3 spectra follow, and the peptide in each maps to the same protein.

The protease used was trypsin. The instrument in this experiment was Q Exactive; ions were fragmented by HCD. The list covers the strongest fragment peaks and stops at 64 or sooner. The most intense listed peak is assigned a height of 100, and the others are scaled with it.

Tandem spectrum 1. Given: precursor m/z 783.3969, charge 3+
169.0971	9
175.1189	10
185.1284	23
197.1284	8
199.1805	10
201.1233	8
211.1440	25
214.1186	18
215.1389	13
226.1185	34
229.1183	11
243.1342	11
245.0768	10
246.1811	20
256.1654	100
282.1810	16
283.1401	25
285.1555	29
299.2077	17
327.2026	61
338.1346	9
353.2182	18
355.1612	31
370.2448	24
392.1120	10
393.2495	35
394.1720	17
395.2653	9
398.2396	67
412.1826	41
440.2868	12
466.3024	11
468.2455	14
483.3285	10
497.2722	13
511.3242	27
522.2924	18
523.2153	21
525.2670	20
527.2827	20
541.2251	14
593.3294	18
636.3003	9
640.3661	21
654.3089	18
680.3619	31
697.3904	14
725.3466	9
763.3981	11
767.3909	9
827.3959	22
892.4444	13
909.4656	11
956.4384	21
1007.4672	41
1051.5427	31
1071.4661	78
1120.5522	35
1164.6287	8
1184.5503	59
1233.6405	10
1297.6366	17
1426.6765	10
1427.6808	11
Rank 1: AALAALEGPQEIIDEM[Oxidation]SAEFVK, 0.99
Ion assignments:
169.0971	9	?
175.1189	10	?
185.1284	23	internal AL
197.1284	8	y3(2+)
199.1805	10	?
201.1233	8	internal ID-CO
211.1440	25	?
214.1186	18	?
215.1389	13	internal LE-CO
226.1185	34	internal PQ
229.1183	11	internal ID
243.1342	11	internal LE
245.0768	10	internal DE
246.1811	20	y2
256.1654	100	b3
282.1810	16	?
283.1401	25	internal GPQ
285.1555	29	?
299.2077	17	a4
327.2026	61	b4
338.1346	9	?
353.2182	18	?
355.1612	31	internal PQE
370.2448	24	a5
392.1120	10	internal DEM[Oxidation]
393.2495	35	y3
394.1720	17	?
395.2653	9	?
398.2396	67	b5
412.1826	41	internal EGPQ
440.2868	12	?
466.3024	11	?
468.2455	14	internal PQEI
483.3285	10	a6
497.2722	13	?
511.3242	27	b6
522.2924	18	y4
523.2153	21	?
525.2670	20	?
527.2827	20	?
541.2251	14	?
593.3294	18	y5
636.3003	9	?
640.3661	21	b7
654.3089	18	?
680.3619	31	y6
697.3904	14	b8
725.3466	9	?
763.3981	11	y7-CH4SO
767.3909	9	?
827.3959	22	y7
892.4444	13	y8-CH4SO
909.4656	11	?
956.4384	21	y8
1007.4672	41	y9-CH4SO
1051.5427	31	b11
1071.4661	78	y9
1120.5522	35	y10-CH4SO
1164.6287	8	b12
1184.5503	59	y10
1233.6405	10	y11-CH4SO
1297.6366	17	y11
1426.6765	10	y12
1427.6808	11	y12 M+1

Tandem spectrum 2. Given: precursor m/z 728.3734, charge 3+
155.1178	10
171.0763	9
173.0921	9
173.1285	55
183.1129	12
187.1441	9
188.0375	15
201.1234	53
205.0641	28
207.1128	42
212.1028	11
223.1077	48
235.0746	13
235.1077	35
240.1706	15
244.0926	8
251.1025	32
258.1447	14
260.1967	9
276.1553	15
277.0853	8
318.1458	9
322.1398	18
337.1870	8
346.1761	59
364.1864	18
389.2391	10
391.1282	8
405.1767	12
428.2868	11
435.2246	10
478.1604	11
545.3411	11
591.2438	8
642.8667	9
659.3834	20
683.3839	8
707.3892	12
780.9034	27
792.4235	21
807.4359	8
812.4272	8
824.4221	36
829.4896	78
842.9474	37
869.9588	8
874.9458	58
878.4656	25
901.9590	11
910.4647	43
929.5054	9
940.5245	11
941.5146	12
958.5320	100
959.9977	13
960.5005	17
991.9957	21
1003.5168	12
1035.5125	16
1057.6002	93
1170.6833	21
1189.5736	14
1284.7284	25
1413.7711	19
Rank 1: LSYATSM[Oxidation]ENIVEGLNRIEK, 0.99
Ion assignments:
155.1178	10	?
171.0763	9	?
173.0921	9	internal AT
173.1285	55	a2
183.1129	12	b2-H2O
187.1441	9	?
188.0375	15	?
201.1234	53	b2
205.0641	28	?
207.1128	42	internal YA-CO
212.1028	11	?
223.1077	48	internal SY-CO
235.0746	13	internal SM[Oxidation]
235.1077	35	internal YA
240.1706	15	?
244.0926	8	internal EN
251.1025	32	internal SY
258.1447	14	y2-H2O
260.1967	9	?
276.1553	15	y2
277.0853	8	internal M[Oxidation]E
318.1458	9	?
322.1398	18	internal SYA
337.1870	8	?
346.1761	59	b3-H2O
364.1864	18	b3
389.2391	10	y3
391.1282	8	internal M[Oxidation]EN
405.1767	12	?
428.2868	11	?
435.2246	10	b4
478.1604	11	internal SM[Oxidation]EN
545.3411	11	y4
591.2438	8	?
642.8667	9	y11(2+)
659.3834	20	y5
683.3839	8	?
707.3892	12	y12(2+)
780.9034	27	y13(2+)
792.4235	21	y14-CH4SO(2+)
807.4359	8	?
812.4272	8	?
824.4221	36	y14(2+)
829.4896	78	y7
842.9474	37	y15-CH4SO(2+)
869.9588	8	?
874.9458	58	y15(2+)
878.4656	25	y16-CH4SO(2+)
901.9590	11	y16-NH3(2+)
910.4647	43	y16(2+)
929.5054	9	?
940.5245	11	y8-H2O
941.5146	12	?
958.5320	100	y8
959.9977	13	y17-CH4SO(2+)
960.5005	17	y17-CH4SO(2+) M+1
991.9957	21	y17(2+)
1003.5168	12	y18-CH4SO(2+)
1035.5125	16	y18(2+)
1057.6002	93	y9
1170.6833	21	y10
1189.5736	14	?
1284.7284	25	y11
1413.7711	19	y12

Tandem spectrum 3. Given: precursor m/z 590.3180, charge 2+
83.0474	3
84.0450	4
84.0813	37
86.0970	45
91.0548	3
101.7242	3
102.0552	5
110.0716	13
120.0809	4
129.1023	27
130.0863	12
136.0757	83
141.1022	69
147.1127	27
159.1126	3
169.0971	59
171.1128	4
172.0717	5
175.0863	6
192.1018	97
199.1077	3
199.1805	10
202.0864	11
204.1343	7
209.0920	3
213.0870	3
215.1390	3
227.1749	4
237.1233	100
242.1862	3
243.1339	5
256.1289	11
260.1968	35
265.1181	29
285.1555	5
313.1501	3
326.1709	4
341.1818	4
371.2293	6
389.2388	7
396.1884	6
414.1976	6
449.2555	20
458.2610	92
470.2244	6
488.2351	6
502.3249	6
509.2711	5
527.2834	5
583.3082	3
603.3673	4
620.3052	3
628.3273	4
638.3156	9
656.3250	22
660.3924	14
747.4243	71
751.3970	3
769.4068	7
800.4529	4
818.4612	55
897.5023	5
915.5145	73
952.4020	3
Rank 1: YTPASGTLELK, 0.99
Ion assignments:
83.0474	3	?
84.0450	4	immonium E-H2O
84.0813	37	immonium K-NH3
86.0970	45	immonium L/I
91.0548	3	?
101.7242	3	?
102.0552	5	immonium E
110.0716	13	?
120.0809	4	?
129.1023	27	y1-H2O
130.0863	12	y1-NH3
136.0757	83	immonium Y
141.1022	69	internal PA-CO
147.1127	27	y1
159.1126	3	?
169.0971	59	internal PA
171.1128	4	internal TP-CO
172.0717	5	?
175.0863	6	?
192.1018	97	?
199.1077	3	internal TP
199.1805	10	?
202.0864	11	?
204.1343	7	?
209.0920	3	?
213.0870	3	?
215.1390	3	internal TL
227.1749	4	?
237.1233	100	a2
242.1862	3	y2-H2O
243.1339	5	internal LE
256.1289	11	internal PAS
260.1968	35	y2
265.1181	29	b2
285.1555	5	?
313.1501	3	internal PASG
326.1709	4	?
341.1818	4	?
371.2293	6	y3-H2O
389.2388	7	y3
396.1884	6	?
414.1976	6	internal PASGT
449.2555	20	y9-H2O(2+)
458.2610	92	y9(2+)
470.2244	6	?
488.2351	6	?
502.3249	6	y4
509.2711	5	?
527.2834	5	internal PASGTL
583.3082	3	?
603.3673	4	y5
620.3052	3	?
628.3273	4	?
638.3156	9	?
656.3250	22	?
660.3924	14	y6
747.4243	71	y7
751.3970	3	?
769.4068	7	?
800.4529	4	y8-H2O
818.4612	55	y8
897.5023	5	y9-H2O
915.5145	73	y9
952.4020	3	?

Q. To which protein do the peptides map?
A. Aminotransferase (Cthe_0755, A3DDG1, Acetivibrio thermocellus).

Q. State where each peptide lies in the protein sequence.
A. YTPASGTLELK (63-73), AALAALEGPQEIIDEMSAEFVK (277-298), LSYATSMENIVEGLNRIEK (373-391).

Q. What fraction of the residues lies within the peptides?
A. Coverage = 52/395 residues = 13%.